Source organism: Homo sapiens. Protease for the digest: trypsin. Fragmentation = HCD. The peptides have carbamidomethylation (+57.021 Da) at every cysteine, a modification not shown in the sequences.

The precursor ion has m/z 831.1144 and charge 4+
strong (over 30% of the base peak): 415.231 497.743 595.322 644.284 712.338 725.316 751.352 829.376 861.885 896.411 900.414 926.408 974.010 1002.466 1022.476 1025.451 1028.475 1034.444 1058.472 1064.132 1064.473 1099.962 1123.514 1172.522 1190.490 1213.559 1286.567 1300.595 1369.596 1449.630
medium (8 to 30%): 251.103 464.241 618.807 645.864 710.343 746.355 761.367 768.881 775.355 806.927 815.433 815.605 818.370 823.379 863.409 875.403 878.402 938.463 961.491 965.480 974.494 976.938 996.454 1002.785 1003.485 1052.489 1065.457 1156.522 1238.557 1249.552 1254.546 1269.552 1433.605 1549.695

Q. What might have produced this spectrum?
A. MGESSLRNFTMDTESSVYNFEGEDYREK, near certain, 99%

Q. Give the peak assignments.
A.
y7	896.411
y11	1449.630
y14++	861.885
y10	1286.567
y8	1025.451
y27+++ isotope	1064.473
y4	595.322
y3-NH3	415.231
y9	1172.522
y17++	1034.444
b10	1123.514
y11++	725.316
y18++	1099.962
b9	1022.476
y27+++	1064.132
y15++	926.408
b12	1369.596
y13++	818.370
y16++	976.938
b8	875.403
b11	1254.546
b7	761.367
y5	710.343
y7-H2O	878.402
y10-NH3	1269.552

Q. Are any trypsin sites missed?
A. Uncut after R7 and R26; total 2.